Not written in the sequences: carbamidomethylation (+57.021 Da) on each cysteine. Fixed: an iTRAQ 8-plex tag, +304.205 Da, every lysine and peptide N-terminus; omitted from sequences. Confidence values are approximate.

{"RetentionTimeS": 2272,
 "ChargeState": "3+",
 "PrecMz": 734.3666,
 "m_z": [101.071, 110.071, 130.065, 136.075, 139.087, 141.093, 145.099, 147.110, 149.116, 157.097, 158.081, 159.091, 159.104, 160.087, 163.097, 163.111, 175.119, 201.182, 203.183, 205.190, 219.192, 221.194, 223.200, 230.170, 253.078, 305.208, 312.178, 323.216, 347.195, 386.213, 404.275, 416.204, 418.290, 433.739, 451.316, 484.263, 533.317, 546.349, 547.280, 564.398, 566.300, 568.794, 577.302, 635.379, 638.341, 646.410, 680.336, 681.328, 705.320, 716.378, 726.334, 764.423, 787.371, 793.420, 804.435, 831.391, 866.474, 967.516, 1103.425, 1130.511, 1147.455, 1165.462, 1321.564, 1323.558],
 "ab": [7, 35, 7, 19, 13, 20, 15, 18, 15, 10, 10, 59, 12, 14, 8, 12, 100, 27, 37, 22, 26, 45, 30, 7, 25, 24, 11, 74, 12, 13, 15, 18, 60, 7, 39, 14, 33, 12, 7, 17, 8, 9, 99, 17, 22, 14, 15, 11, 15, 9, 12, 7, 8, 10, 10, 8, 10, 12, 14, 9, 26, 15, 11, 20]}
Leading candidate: LQM(ox)AQSDANQINN(deam)LYR via the M+1 peak (30%); alternatively LQM(ox)AQSDAN(deam)QINN(deam)LYR (20%); alternatively LQM(ox)AQSDANQ(deam)INN(deam)LYR (5%); alternatively LQM(ox)AQ(deam)SDANQINN(deam)LYR (5%)
Fragment ions for the first candidate: Q immonium = 101.071; Y immonium = 136.075; y1 = 175.119; b1 = 418.290; b2 = 546.349; y4 = 566.300; y5 = 680.336; b4 = 764.423; y6 = 793.420

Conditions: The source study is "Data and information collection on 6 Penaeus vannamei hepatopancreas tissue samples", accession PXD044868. Taxon: Penaeus vannamei. Recorded for this sample: material: hepatopancreas; treatment: white spot syndrome virus infection; time: 12 h post infection. Digestion: trypsin. Instrument for these spectra: Q Exactive HF.